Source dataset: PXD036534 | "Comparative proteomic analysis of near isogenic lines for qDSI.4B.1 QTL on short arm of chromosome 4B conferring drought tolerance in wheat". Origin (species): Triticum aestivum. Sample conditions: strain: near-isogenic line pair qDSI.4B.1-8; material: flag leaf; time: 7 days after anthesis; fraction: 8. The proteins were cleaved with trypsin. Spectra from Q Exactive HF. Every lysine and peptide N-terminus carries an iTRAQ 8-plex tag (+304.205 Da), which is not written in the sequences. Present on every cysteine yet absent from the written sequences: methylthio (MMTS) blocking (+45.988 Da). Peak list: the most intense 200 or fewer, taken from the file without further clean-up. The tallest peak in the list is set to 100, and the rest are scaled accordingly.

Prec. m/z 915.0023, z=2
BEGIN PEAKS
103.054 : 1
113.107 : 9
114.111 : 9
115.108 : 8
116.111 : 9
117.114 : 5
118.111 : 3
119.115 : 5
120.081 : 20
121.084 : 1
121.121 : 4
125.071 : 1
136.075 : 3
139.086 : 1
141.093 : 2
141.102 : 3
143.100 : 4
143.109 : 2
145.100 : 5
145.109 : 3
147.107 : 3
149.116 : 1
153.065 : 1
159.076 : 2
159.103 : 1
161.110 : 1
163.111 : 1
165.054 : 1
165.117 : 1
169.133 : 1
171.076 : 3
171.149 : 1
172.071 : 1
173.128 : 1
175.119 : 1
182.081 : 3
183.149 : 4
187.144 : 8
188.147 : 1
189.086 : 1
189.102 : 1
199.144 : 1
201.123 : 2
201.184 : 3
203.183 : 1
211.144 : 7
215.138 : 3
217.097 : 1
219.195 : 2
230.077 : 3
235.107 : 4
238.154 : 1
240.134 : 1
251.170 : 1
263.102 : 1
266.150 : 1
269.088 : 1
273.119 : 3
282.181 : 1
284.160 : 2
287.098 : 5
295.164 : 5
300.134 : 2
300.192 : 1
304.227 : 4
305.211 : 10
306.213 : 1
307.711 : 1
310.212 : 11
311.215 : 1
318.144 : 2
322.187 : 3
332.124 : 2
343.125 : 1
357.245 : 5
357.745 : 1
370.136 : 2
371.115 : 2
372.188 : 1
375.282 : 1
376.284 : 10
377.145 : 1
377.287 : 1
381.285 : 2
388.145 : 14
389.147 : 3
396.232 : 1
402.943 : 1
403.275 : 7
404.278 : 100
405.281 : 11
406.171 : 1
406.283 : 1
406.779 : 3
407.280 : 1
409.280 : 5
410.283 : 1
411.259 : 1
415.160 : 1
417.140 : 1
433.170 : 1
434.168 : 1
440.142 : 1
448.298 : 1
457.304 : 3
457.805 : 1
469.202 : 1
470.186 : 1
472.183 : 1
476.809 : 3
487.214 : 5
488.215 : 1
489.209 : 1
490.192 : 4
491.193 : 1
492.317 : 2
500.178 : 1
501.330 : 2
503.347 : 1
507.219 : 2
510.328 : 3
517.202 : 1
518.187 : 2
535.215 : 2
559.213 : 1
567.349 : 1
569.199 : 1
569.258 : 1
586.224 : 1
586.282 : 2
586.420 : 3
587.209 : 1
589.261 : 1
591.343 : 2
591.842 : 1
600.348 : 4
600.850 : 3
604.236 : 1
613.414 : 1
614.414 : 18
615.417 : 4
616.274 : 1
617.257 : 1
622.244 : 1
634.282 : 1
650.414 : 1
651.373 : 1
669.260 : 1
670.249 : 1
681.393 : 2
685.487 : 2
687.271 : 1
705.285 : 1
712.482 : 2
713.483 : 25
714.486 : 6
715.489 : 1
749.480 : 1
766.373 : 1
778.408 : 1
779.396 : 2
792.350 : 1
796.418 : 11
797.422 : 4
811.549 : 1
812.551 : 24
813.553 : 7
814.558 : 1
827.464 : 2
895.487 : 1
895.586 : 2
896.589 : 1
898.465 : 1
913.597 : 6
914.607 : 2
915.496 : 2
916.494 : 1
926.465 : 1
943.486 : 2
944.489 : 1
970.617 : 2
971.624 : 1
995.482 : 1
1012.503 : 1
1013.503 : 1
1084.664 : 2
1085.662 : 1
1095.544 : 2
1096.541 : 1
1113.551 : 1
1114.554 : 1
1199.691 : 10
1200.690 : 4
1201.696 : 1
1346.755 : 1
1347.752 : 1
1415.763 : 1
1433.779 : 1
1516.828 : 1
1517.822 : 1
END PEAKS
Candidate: VPIVVTGNDFSTLY - confident, 99%
Modified residues: only the fixed ones
Formula: C78[13C]7H133N18[15N]O25
Bond coverage: 12 of 13
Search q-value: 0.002
Peptide ends: one end was not made by the enzyme
Residues whose order the peaks leave open: T6-G7
Assigned peaks:
| m/z | ion |
|---|---|
| 182.081 | y1 |
| 295.164 | y2 |
| 404.278 | b1 |
| 501.330 | b2 |
| 614.414 | b3 |
| 713.483 | b4 |
| 812.551 | b5 |
| 970.617 | b7 |
| 1084.664 | b8 |
| 1199.691 | b9 |
| 1346.755 | b10 |
| 1433.779 | b11 |
| 895.586 | b6-H2O |
| 1415.763 | b11-H2O |
| 1516.828 | b12-H2O |
| 376.284 | a1 |
| 586.420 | a3 |
| 685.487 | a4 |
| 159.076 | internal TG |
| 171.076 | internal ST-H2O |
| 171.149 | internal VV-CO |
| 172.071 | internal GN |
| 173.128 | internal VT-CO |
| 183.149 | internal PI-CO |
| 187.144 | internal TL-CO |
| 189.086 | internal ST |
| 199.144 | internal VV |
| 201.123 | internal VT |
| 211.144 | internal PI |
| 215.138 | internal TL |
| 217.097 | internal FS-H2O |
| 230.077 | internal ND |
| 235.107 | internal FS |
| 263.102 | internal DF |
| 273.119 | internal TGN |
| 282.181 | internal VVT-H2O |
| 287.098 | internal GND |
| 300.192 | internal VVT |
| 310.212 | internal PIV |
| 372.188 | internal VTGN |
| 377.145 | internal NDF |
| 388.145 | internal TGND |
| 409.280 | internal PIVV |
| 434.168 | internal GNDF |
| 510.328 | internal PIVVT |
| 567.349 | internal PIVVTG |
| 136.075 | immonium Y |
| 305.211 | tag ion |
| 113.107 | reporter |
| 114.111 | reporter |
| 115.108 | reporter |
| 116.111 | reporter |
| 117.114 | reporter |
| 118.111 | reporter |
| 119.115 | reporter |
| 121.121 | reporter |
| 188.147 | internal TL-CO M+1 |
| 306.213 | tag ion M+1 |
| 311.215 | internal PIV M+1 |
| 377.287 | a1 M+1 |
| 389.147 | internal TGND M+1 |
| 405.281 | b1 M+1 |
| 406.283 | b1 M+2 |
| 410.283 | internal PIVV M+1 |
| 615.417 | b3 M+1 |
| 714.486 | b4 M+1 |
| 715.489 | b4 M+2 |
| 813.553 | b5 M+1 |
| 814.558 | b5 M+2 |
| 896.589 | b6-H2O M+1 |
| 971.624 | b7 M+1 |
| 1085.662 | b8 M+1 |
| 1200.690 | b9 M+1 |
| 1201.696 | b9 M+2 |
| 1347.752 | b10 M+1 |
| 1517.822 | b12-H2O M+1 |